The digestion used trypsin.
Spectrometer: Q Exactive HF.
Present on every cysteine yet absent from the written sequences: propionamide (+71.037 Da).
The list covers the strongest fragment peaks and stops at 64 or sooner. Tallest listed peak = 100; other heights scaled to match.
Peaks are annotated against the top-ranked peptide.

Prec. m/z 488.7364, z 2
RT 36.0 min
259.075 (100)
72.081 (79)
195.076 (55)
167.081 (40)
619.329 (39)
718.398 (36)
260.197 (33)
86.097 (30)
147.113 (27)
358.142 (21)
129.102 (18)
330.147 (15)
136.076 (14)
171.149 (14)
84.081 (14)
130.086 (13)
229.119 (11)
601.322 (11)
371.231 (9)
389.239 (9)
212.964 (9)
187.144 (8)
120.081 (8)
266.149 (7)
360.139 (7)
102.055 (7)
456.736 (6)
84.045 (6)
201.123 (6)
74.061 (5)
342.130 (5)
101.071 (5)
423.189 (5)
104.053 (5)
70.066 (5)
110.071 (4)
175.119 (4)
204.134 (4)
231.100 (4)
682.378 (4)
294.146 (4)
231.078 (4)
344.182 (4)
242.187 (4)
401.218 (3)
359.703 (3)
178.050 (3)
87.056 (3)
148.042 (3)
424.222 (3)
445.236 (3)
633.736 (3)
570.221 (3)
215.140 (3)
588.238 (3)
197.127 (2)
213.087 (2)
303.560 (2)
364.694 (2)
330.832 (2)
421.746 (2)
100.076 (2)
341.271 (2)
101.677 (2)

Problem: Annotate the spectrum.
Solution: b2 (259.075), V immonium (72.081), b2-CH4SO (195.076), y5 (619.329), y6 (718.398), y2 (260.197), L/I immonium (86.097), y1 (147.113), b3 (358.142), y1-H2O (129.102), a3 (330.147), K-NH3 immonium (84.081), y1-NH3 (130.086), int. VE (229.119), y5-H2O (601.322), y3-H2O (371.231), y3 (389.239), int. ETE (360.139), E immonium (102.055), precursor-CH4SO++ (456.736), a1 (84.045), int. VE-CO (201.123), T immonium (74.061), int. ETE-H2O (342.130), Q immonium (101.071), b4-CH4SO (423.189), M immonium (104.053), b3-CH4SO (294.146), a2 (231.078), int. TEL (344.182), y2-H2O (242.187), y6++ (359.703), b5-H2O (570.221), b5 (588.238)

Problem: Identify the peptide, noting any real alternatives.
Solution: [-17.0265]-QM[+15.9949]VETELK - 0.99

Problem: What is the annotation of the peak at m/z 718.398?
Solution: m/z 718.398 is labelled y6, which refers to the last 6 residues (VETELK), charge 1+.

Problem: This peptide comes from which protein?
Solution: 14-3-3 protein epsilon (YWHAE, P62261), residues 87 to 94.